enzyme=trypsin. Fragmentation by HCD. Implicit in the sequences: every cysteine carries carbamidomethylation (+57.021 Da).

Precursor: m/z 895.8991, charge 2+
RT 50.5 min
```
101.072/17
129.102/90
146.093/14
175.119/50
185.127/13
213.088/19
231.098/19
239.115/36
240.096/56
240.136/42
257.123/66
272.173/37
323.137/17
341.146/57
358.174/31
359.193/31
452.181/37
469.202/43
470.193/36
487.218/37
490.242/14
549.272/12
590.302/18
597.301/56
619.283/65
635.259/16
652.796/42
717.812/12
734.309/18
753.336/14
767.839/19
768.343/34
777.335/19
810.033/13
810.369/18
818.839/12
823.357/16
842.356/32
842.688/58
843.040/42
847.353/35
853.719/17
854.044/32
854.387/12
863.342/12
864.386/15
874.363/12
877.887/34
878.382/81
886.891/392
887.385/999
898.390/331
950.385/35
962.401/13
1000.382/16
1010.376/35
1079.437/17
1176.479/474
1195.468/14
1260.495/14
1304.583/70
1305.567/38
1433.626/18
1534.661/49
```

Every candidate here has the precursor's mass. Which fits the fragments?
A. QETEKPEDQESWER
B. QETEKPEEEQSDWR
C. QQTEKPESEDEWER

(C)
Matched b and y fragment ions: 2 for A, 1 for B and 16 for C.

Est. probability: 99%
Fragment matches: 887.385: precursor-NH3++, 1176.479: y9, 886.891: precursor-H2O++, 1304.583: y10, 257.123: b2, 619.283: y4, 341.146: b3-NH3, 240.096: b2-NH3, 597.301: b5-H2O, 175.119: y1, 1534.661: y12, 469.202: b4-H2O, 652.796: y10++, 487.218: b4, 239.115: b2-H2O, 470.193: b4-NH3, 950.385: y7, 768.343: y12++ iso1, 359.193: internal-TEK, 358.174: b3, 767.839: y12++, 231.098: internal-TE, 213.088: internal-TE-H2O, 734.309: y5, 1433.626: y11, 101.072: a1, 1079.437: y8, 823.357: y13-NH3++, 490.242: y3, 863.342: y6